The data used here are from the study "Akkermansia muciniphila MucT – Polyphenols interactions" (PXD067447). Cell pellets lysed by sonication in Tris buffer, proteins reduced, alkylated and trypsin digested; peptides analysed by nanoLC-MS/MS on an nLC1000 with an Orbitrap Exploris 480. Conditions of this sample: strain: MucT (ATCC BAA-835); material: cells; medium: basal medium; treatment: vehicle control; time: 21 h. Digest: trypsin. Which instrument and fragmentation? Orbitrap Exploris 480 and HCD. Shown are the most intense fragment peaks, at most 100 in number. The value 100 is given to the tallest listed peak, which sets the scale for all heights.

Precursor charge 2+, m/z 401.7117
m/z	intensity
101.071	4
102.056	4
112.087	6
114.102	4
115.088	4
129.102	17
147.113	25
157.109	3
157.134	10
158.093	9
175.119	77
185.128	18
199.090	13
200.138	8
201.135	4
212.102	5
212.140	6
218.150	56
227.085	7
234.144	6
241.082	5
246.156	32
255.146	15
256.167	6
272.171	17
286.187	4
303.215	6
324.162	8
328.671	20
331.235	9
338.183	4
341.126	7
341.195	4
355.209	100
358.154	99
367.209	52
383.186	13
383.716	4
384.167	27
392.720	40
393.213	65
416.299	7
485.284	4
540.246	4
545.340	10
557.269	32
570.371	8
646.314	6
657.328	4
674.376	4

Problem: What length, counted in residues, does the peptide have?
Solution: Length: 7 residues.

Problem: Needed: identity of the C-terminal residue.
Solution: Arginine [R].

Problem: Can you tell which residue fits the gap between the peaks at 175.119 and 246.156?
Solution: The observed gap, 71.037, agrees with the residue mass of alanine (A), 71.037.

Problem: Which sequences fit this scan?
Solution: RGVEDAR
P(correct): 90%

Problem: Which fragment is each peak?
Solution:
m/z 102.056: imm E
m/z 112.087: imm R-NH3
m/z 157.109: y1-H2O
m/z 158.093: y1-NH3
m/z 175.119: y1
m/z 246.156: y2
m/z 540.246: b5-NH3
m/z 557.269: b5
m/z 646.314: y6

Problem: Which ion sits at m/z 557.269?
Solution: m/z 557.269 = b5; the first 5 residues (RGVED), charge 1+.

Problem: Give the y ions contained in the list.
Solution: y1, y2 and y6.

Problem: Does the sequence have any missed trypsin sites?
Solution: 1: after R1.

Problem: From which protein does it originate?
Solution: Arginine biosynthesis bifunctional protein ArgJ (argJ, B2UKZ7), residues 92 to 98; the same sequence is also encoded elsewhere (other genes: 1).